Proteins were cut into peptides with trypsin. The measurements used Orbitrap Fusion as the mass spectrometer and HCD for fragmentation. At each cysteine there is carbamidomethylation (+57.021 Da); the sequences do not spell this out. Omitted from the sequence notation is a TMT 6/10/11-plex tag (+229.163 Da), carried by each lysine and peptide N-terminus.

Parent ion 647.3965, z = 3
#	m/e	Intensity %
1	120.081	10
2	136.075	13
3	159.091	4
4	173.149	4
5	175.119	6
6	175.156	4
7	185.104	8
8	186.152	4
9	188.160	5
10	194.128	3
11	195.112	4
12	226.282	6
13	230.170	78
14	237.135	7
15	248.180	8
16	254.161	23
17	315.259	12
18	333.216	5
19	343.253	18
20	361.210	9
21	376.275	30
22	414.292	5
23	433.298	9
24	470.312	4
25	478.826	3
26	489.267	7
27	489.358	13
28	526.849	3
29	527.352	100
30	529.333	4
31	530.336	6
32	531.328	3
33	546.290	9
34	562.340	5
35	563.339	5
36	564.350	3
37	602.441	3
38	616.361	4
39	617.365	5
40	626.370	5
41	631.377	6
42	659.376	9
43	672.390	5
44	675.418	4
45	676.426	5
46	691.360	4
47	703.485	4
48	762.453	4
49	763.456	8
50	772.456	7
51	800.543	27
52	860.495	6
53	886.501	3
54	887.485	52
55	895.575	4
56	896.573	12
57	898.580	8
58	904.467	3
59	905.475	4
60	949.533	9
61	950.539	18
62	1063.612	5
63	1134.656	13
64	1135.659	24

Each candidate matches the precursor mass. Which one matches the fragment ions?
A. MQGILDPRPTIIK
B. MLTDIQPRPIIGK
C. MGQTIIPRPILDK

MQGILDPRPTIIK, option A.

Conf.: 0.99
Fragment ions: intact tag at 230.17, int PR at 254.16, a1+ at 333.22, b1+ at 361.21, y1+ at 376.28, y6-NH3++ at 470.31, y6++ at 478.83, b2+ at 489.27, y2+ at 489.36, y7++ at 527.35, b3+ at 546.29, y3+ at 602.44, a4+ at 631.38, b4+ at 659.38, y4+ at 703.49, b5+ at 772.46, y5+ at 800.54, b6+ at 887.49